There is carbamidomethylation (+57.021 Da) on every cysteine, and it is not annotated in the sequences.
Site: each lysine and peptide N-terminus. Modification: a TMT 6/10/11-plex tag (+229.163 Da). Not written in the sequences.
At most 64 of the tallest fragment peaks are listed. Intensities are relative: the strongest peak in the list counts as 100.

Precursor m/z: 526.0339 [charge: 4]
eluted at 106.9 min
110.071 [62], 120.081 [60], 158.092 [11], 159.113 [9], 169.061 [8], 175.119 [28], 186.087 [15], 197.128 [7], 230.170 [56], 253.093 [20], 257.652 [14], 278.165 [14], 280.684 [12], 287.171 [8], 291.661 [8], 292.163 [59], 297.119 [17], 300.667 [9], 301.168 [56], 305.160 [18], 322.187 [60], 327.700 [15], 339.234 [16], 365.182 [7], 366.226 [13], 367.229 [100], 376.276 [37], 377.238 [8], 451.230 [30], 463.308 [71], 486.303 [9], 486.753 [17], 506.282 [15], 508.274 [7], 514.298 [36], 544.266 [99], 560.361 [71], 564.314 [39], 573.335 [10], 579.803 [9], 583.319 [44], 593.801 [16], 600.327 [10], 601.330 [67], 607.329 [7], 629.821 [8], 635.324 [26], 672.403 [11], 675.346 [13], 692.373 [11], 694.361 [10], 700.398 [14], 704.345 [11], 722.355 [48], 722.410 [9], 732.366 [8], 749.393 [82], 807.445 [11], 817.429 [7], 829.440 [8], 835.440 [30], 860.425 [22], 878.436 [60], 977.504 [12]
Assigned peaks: 376.276 y1 +K, 463.308 y2 +S, 560.361 y3 +P, 280.684 y3++, 377.238 b1 +F, 506.282 b2 +E, 635.324 b3 +E, 722.355 b4 +S, 835.440 b5 +I, 486.753 b6++ +H, 544.266 b7++ +D, 593.801 b8++ +V, 704.345 b4-H2O, 817.429 b5-H2O, 607.329 a3, 694.361 a4, 807.445 a5, 110.071 H immonium, 120.081 F immonium, 230.170 whole tag
Candidates, best first:
#1 FEESIHDVAFHPSK | near certain, 99%
PTMs: only the fixed ones
Chemical formula: C91[13C]8H147N21[15N]2O27
Explained intensity: 39%
Cleavages seen: 11 of 13
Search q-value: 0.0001
Residues the ladder does not order: A9-H11
Likely interfering peptide: HFSVEGQLEFR, charge 3, m/z 526.61; its peaks: 175.119 y1, 322.187 y2, 451.230 y3, 514.298 b2, 564.314 y4, 601.330 b3, 692.373 y5, 700.398 b4, 749.393 y6, 829.440 b5, 878.436 y7, 977.504 y8

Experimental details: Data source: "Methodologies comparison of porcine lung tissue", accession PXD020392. Material from Sus scrofa domesticus was analysed. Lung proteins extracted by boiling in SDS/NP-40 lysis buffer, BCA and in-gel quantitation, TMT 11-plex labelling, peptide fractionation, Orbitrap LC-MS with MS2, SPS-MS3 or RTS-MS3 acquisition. The sample: material: lung tissue; tmt mix: control and hydrogen sulfide inhalation lung samples; fraction: fraction 4. Proteins were subjected to digestion with trypsin. Note that the data were acquired on Orbitrap Fusion Lumos with HCD fragmentation.